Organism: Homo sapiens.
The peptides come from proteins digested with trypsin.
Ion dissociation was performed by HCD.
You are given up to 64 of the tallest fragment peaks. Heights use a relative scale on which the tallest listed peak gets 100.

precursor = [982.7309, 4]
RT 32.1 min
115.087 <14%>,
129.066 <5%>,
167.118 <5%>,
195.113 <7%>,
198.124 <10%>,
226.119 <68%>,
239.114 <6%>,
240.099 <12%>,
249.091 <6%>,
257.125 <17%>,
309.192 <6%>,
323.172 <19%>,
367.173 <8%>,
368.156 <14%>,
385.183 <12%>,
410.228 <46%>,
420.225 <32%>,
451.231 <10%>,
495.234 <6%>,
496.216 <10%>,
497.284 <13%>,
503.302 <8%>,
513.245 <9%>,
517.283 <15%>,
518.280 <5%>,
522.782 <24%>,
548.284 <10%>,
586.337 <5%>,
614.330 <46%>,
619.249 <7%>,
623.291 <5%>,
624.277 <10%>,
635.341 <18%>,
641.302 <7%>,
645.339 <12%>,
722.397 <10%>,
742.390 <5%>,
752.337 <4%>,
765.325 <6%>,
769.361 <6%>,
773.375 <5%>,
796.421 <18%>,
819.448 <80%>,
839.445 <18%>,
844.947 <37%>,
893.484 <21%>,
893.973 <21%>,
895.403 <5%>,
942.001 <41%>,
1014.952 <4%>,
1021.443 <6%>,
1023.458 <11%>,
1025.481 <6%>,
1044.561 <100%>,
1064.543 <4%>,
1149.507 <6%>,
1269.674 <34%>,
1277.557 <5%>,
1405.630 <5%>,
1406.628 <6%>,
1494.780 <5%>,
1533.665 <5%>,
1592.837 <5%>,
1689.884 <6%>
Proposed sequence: M[+15.9949]TPSGFQQQQQQQQQQQPPPPPQPQPQPPQPQPR
Reliability: 99%
Elemental formula: C169H259N53O54S
Calculated monoisotopic mass: 3926.8871 Da
Precursor error: +1.9 ppm
Source protein: Myocyte-specific enhancer factor 2A (MEF2A, Q02078)
Organism: Homo sapiens
Residues the ladder does not order: M1-T2, P3-Q7, P22-Q23, P24-Q25, P26-Q27, P29-Q30, P31-R34
Annotation:
y4: 497.284
y6 +PQ: 722.397
y7 +P: 819.448
y7(2+): 410.228
y9 +PQ: 1044.561
y9(2+): 522.782
y11 +PQ: 1269.674
y11(2+): 635.341
y13 +PQ: 1494.780
y14(2+) +P: 796.421
y15(2+) +P: 844.947
y17(2+) +PP: 942.001
b2 +M[+15.9949]T: 249.091
b7: 765.325
b9 +QQ: 1021.443
b10 +Q: 1149.507
b11 +Q: 1277.557
b12 +Q: 1405.630
b13 +Q: 1533.665
b6-18: 619.249
internal-PP-28: 167.118
internal-PP: 195.113
internal-QP-28: 198.124
internal-QP: 226.119
internal-QQ: 257.125
internal-QPP: 323.172
internal-QQQ: 385.183
internal-QPPP: 420.225
internal-QQPP: 451.231
internal-QQQQ: 513.245
internal-PPQPQ: 548.284
internal-PPPPPQ: 614.330
internal-PPPQPQ: 645.339
b12 iso1: 1406.628